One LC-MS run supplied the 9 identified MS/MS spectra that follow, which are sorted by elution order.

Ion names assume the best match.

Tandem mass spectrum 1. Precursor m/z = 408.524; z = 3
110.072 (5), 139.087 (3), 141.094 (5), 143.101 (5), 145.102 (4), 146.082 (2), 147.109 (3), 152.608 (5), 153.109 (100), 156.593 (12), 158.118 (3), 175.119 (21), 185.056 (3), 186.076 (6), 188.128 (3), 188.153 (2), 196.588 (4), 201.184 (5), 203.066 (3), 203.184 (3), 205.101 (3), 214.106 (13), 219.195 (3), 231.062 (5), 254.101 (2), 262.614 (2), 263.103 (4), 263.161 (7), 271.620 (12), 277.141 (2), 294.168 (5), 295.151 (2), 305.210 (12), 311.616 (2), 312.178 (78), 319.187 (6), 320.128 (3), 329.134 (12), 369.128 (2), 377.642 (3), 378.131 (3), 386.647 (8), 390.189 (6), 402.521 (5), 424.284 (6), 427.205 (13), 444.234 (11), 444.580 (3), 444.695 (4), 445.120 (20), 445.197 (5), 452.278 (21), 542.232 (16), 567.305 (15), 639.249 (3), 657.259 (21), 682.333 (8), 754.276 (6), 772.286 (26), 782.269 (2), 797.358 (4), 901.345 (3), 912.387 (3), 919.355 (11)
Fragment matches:
175.119 → y1
312.178 → y2
156.593 → y2 2+
427.205 → y3
214.106 → y3 2+
542.232 → y4
271.620 → y4 2+
657.259 → y5
329.134 → y5 2+
772.286 → y6
386.647 → y6 2+
452.278 → b1
567.305 → b2
682.333 → b3
797.358 → b4
912.387 → b5
294.168 → y2-H2O
295.151 → y2-NH3
205.101 → y3-H2O 2+
262.614 → y4-H2O 2+
639.249 → y5-H2O
320.128 → y5-H2O 2+
754.276 → y6-H2O
377.642 → y6-H2O 2+
378.131 → y6-NH3 2+
424.284 → a1
402.521 → p-H2O 3+
203.066 → internal-DD-CO
231.062 → internal-DD
110.072 → imm. H
305.210 → cleaved tag
Sequence: (+304.21)-FDDDDHR
Posterior probability: 0.99
PTMs: an iTRAQ 8-plex tag on the N-terminus | Precursor neutral mass: 1222.550 Da

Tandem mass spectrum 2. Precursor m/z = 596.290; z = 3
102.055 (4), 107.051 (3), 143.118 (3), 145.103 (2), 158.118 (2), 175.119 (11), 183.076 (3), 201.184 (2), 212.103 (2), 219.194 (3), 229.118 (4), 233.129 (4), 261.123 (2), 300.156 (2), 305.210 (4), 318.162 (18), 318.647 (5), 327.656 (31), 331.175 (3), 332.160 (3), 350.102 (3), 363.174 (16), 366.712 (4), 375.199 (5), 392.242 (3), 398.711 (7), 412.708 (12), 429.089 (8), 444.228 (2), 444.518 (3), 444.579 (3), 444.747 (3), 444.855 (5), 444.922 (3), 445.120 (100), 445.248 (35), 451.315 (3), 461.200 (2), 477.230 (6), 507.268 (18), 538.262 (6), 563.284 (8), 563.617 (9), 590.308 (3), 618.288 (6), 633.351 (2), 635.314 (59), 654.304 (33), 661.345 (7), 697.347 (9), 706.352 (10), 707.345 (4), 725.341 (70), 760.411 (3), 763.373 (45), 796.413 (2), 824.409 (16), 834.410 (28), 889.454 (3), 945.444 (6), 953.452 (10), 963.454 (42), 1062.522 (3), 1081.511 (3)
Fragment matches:
175.119 → y1
375.199 → y3
538.262 → y4
635.314 → y5
318.162 → y5 2+
706.352 → y6
763.373 → y7
834.410 → y8
963.454 → y9
1062.522 → y10
392.242 → b1
507.268 → b2
654.304 → b3
725.341 → b4
824.409 → b5
953.452 → b6
1081.511 → b8
261.123 → y4-NH3 2+
618.288 → y5-NH3
945.444 → y9-H2O
590.308 → b3-CH4SO
661.345 → b4-CH4SO
760.411 → b5-CH4SO
889.454 → b6-CH4SO
697.347 → a4
796.413 → a5
229.118 → internal-VE
300.156 → internal-AVE
332.160 → internal-APY
461.200 → internal-PYAE
102.055 → imm. E
305.210 → cleaved tag
707.345 → y6 isotope
Sequence: (+304.21)-SDM(+15.99)AVEAGAPYAER
Posterior probability: 0.99
PTMs: an iTRAQ 8-plex tag on the N-terminus and oxidation on M3 | Precursor neutral mass: 1785.848 Da

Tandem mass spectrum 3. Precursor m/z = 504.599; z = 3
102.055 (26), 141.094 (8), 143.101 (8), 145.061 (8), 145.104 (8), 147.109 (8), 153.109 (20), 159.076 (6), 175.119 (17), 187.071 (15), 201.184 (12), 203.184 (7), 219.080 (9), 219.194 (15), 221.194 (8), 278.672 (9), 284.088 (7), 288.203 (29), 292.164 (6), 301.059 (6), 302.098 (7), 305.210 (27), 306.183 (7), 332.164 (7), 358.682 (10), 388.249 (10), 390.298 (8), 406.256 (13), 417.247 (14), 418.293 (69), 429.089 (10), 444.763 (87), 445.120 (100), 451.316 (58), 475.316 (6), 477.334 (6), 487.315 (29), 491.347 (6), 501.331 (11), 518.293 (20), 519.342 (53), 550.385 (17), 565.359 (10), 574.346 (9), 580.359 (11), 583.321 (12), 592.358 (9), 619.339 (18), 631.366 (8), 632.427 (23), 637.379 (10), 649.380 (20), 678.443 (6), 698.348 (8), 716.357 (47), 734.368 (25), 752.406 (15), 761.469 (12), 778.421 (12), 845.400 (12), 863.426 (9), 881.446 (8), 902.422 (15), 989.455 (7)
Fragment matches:
175.119 → y1
288.203 → y2
417.247 → y3
518.293 → y4
619.339 → y5
734.368 → y6
418.293 → b1
592.358 → b3
649.380 → b4
778.421 → b5
716.357 → y6-H2O
358.682 → y6-H2O 2+
845.400 → y7-H2O
902.422 → y8-H2O
989.455 → y9-H2O
487.315 → b2-H2O
574.346 → b3-H2O
631.366 → b4-H2O
390.298 → a1
477.334 → a2
284.088 → internal-GED-H2O
302.098 → internal-GED
102.055 → imm. E
305.210 → cleaved tag
Sequence: (+304.21)-LSSGEDTTELR
Posterior probability: 0.99
PTMs: an iTRAQ 8-plex tag on the N-terminus | Precursor neutral mass: 1510.775 Da

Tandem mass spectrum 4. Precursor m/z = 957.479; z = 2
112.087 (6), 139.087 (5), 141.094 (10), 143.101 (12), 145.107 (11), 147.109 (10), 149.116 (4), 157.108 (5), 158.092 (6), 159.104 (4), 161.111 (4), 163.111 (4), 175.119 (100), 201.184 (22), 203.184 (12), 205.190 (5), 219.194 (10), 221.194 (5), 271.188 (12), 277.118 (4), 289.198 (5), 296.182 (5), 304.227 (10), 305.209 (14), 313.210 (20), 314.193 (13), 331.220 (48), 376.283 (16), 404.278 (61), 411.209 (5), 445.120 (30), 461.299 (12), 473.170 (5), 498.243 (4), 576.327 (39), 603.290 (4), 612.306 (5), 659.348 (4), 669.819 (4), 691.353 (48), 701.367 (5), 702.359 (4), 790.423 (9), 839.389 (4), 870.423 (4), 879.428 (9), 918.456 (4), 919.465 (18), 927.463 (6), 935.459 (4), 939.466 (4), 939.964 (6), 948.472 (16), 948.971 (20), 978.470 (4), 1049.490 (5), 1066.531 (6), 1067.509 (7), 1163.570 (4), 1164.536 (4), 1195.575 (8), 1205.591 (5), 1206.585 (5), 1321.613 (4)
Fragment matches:
175.119 → y1
331.220 → y2
498.243 → y8 2+
612.306 → y10 2+
669.819 → y11 2+
404.278 → b1
461.299 → b2
576.327 → b3
691.353 → b4
790.423 → b5
919.465 → b6
1066.531 → b7
1195.575 → b8
870.423 → b13 2+
157.108 → y1-H2O
158.092 → y1-NH3
313.210 → y2-H2O
314.193 → y2-NH3
603.290 → y5-NH3
701.367 → y6-H2O
702.359 → y6-NH3
978.470 → y8-NH3
1205.591 → y10-H2O
1206.585 → y10-NH3
1321.613 → y11-NH3
376.283 → a1
948.472 → p-H2O 2+
948.971 → p-NH3 2+
277.118 → internal-EF
112.087 → imm. R-NH3
305.209 → cleaved tag
Sequence: (+304.21)-VGDDVEFEVSSDRR
Posterior probability: 0.99
PTMs: an iTRAQ 8-plex tag on the N-terminus | Precursor neutral mass: 1912.943 Da

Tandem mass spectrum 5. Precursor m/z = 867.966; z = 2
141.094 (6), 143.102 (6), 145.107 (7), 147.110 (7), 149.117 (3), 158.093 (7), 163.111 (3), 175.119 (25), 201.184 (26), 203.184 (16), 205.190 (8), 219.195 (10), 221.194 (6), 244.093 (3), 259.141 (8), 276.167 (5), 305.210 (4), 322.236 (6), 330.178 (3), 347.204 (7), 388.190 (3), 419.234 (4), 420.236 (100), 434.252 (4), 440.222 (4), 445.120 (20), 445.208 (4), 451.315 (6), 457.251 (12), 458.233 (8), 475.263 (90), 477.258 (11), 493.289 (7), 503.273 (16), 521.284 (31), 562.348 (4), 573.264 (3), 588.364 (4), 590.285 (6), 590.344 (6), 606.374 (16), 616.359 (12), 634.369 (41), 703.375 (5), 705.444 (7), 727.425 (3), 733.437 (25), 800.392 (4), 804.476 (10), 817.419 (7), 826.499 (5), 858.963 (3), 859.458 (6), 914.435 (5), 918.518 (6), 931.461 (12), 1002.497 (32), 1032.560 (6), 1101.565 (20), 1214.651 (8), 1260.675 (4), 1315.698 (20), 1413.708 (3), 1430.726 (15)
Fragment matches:
175.119 → y1
276.167 → y2
347.204 → y3
475.263 → y4
590.285 → y5
703.375 → y6
817.419 → y7
931.461 → y8
1002.497 → y9
1101.565 → y10
1214.651 → y11
1315.698 → y12
420.236 → b1
521.284 → b2
634.369 → b3
733.437 → b4
804.476 → b5
918.518 → b6
1032.560 → b7
1260.675 → b9
158.093 → y1-NH3
259.141 → y2-NH3
330.178 → y3-NH3
457.251 → y4-H2O
458.233 → y4-NH3
573.264 → y5-NH3
800.392 → y7-NH3
914.435 → y8-NH3
503.273 → b2-H2O
616.359 → b3-H2O
493.289 → a2
606.374 → a3
705.444 → a4
858.963 → p-H2O 2+
859.458 → p-NH3 2+
244.093 → internal-DQ
305.210 → cleaved tag
Sequence: (+304.21)-DTLVANNLDQATR
Posterior probability: 0.99
PTMs: an iTRAQ 8-plex tag on the N-terminus | Precursor neutral mass: 1733.917 Da

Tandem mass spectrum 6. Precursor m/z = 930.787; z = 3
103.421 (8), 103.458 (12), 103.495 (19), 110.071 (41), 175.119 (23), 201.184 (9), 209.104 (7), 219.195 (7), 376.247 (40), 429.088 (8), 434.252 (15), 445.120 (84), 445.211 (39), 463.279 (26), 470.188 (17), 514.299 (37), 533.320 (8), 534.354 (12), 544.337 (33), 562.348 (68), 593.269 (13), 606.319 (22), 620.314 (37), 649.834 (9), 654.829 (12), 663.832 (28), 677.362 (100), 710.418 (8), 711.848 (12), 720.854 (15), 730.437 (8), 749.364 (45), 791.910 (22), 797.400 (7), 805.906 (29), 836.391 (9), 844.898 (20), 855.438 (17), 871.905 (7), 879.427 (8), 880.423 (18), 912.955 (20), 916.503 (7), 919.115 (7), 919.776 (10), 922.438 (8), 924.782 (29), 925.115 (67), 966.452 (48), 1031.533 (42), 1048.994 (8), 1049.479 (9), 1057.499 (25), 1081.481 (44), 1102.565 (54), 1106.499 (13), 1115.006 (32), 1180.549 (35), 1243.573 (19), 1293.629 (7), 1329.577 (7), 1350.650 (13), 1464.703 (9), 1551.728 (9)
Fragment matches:
175.119 → y1
514.299 → y4
677.362 → y5
879.427 → y7
966.452 → y8
1081.481 → y9
1180.549 → y10
1293.629 → y11
1350.650 → y12
1464.703 → y13
1551.728 → y14
844.898 → y15 2+
880.423 → y16 2+
1115.006 → y21 2+
376.247 → b1
463.279 → b2
562.348 → b3
730.437 → b5
916.503 → b7
1031.533 → b8
1102.565 → b9
620.314 → b10 2+
663.832 → b11 2+
720.854 → b12 2+
749.364 → b13 2+
805.906 → b14 2+
855.438 → b15 2+
912.955 → b16 2+
1057.499 → b19 2+
836.391 → y15-NH3 2+
871.905 → y16-NH3 2+
1106.499 → y21-NH3 2+
544.337 → b3-H2O
654.829 → b11-H2O 2+
711.848 → b12-H2O 2+
797.400 → b14-NH3 2+
1048.994 → b19-NH3 2+
534.354 → a3
924.782 → p-H2O 3+
925.115 → p-NH3 3+
209.104 → internal-AH
470.188 → internal-PAGED
110.071 → imm. H
1049.479 → b19-NH3 2+ isotope
Sequence: (+304.21)-ASVPAGEDAHSNGLVDSSDYPIER
Posterior probability: 0.99
PTMs: an iTRAQ 8-plex tag on the N-terminus | Precursor neutral mass: 2789.339 Da

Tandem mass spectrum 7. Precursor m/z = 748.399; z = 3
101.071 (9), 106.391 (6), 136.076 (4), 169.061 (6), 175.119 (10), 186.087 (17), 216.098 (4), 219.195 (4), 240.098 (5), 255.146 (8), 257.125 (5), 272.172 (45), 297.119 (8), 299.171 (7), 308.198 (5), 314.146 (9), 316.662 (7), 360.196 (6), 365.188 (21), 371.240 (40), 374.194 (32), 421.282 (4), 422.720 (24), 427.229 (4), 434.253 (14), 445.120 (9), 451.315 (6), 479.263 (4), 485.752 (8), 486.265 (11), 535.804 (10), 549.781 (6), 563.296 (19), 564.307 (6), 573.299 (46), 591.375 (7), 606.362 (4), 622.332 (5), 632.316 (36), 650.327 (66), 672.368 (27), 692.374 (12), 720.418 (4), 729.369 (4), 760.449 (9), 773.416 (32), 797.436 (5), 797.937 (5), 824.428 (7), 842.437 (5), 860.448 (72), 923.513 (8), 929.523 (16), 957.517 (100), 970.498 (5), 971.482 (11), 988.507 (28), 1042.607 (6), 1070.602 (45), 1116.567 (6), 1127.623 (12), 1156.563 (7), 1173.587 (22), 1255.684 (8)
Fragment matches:
175.119 → y1
272.172 → y2
371.240 → y3
486.265 → y4
573.299 → y5
672.368 → y6
773.416 → y7
860.448 → y8
988.507 → y9
1116.567 → y10
1173.587 → y11
797.436 → y15 2+
434.253 → b1
563.296 → b2
650.327 → b3
957.517 → b6
1070.602 → b7
1127.623 → b8
1255.684 → b9
255.146 → y2-NH3
842.437 → y8-H2O
970.498 → y9-H2O
971.482 → y9-NH3
485.752 → y9-H2O 2+
549.781 → y10-H2O 2+
1156.563 → y11-NH3
632.316 → b3-H2O
729.369 → b4-H2O
622.332 → a3
929.523 → a6
1042.607 → a7
186.087 → internal-GQ
216.098 → internal-QS
257.125 → internal-QQ
299.171 → internal-IGQ
308.198 → internal-PPL
314.146 → internal-GQQ
421.282 → internal-PPLI
427.229 → internal-IGQQ
606.362 → internal-PPLIGQ
101.071 → imm. Q
564.307 → b2 isotope
797.937 → y15 2+ isotope
Sequence: (+304.21)-EESPPLIGQQSTVSDVPR
Posterior probability: 0.99
PTMs: an iTRAQ 8-plex tag on the N-terminus | Precursor neutral mass: 2242.175 Da

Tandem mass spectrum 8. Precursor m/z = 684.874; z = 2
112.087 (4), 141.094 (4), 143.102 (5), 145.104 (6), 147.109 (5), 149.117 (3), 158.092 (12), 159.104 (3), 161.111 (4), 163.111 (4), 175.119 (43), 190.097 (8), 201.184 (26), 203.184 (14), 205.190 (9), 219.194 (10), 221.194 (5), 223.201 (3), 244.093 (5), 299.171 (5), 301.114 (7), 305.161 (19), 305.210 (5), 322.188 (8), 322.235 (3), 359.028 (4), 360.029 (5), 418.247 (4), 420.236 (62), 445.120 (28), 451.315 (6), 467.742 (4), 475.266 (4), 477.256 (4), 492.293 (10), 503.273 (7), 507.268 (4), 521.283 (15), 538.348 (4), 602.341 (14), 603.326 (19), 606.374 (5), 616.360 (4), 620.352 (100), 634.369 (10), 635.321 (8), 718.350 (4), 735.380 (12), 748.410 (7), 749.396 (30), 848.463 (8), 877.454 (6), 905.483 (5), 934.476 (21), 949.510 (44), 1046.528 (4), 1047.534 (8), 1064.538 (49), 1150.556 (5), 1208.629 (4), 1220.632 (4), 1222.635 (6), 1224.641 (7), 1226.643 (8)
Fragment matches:
175.119 → y1
322.188 → y2
492.293 → y4
620.352 → y5
735.380 → y6
848.463 → y7
949.510 → y8
475.266 → y8 2+
420.236 → b1
521.283 → b2
634.369 → b3
749.396 → b4
877.454 → b5
934.476 → b6
158.092 → y1-NH3
305.161 → y2-NH3
418.247 → y3-NH3
603.326 → y5-NH3
718.350 → y6-NH3
503.273 → b2-H2O
616.360 → b3-H2O
606.374 → a3
244.093 → internal-DQ
299.171 → internal-QGL
301.114 → internal-DQG
112.087 → imm. R-NH3
305.210 → cleaved tag
Sequence: (+304.21)-DTIDQGLFR
Posterior probability: 0.99
PTMs: an iTRAQ 8-plex tag on the N-terminus | Precursor neutral mass: 1367.733 Da

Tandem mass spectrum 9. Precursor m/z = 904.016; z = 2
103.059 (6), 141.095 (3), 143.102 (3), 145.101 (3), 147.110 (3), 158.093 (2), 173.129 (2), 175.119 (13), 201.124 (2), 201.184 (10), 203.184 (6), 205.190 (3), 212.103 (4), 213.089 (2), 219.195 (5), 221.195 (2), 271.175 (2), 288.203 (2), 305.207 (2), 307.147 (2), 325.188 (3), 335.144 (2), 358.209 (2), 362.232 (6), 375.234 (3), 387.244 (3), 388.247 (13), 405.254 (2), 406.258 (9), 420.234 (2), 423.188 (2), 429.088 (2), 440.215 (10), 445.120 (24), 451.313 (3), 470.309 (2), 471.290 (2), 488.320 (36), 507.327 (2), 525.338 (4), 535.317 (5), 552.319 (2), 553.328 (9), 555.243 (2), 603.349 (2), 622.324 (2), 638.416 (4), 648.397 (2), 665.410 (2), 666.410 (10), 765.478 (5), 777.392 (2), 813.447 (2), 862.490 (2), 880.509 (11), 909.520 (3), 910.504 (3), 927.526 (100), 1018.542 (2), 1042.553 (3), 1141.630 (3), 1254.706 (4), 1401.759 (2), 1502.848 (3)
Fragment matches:
175.119 → y1
288.203 → y2
375.234 → y3
488.320 → y4
603.349 → y5
927.526 → y8
1042.553 → y9
1141.630 → y10
1254.706 → y11
1401.759 → y12
406.258 → b1
553.328 → b2
666.410 → b3
765.478 → b4
880.509 → b5
158.093 → y1-NH3
271.175 → y2-NH3
358.209 → y3-NH3
470.309 → y4-H2O
471.290 → y4-NH3
813.447 → y7-NH3
909.520 → y8-H2O
910.504 → y8-NH3
535.317 → b2-H2O
648.397 → b3-H2O
862.490 → b5-H2O
525.338 → a2
638.416 → a3
173.129 → internal-LS-CO
201.124 → internal-LS
212.103 → internal-PN
213.089 → internal-DP
325.188 → internal-PNL
440.215 → internal-DPNL
305.207 → cleaved tag
Sequence: (+304.21)-TFLVDPNLDLSIR
Posterior probability: 0.99
PTMs: an iTRAQ 8-plex tag on the N-terminus | Precursor neutral mass: 1806.017 Da

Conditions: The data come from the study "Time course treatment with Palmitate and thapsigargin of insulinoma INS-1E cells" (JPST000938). Biological source: Rattus rattus. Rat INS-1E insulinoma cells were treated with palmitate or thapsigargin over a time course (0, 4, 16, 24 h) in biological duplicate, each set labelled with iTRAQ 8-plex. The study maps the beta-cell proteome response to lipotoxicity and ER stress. Conditions of this sample: material: INS-1E insulinoma cells; strain: INS-1E. For digestion, trypsin was used. The mass spectrometer used was LTQ Orbitrap Velos, with HCD as the fragmentation method.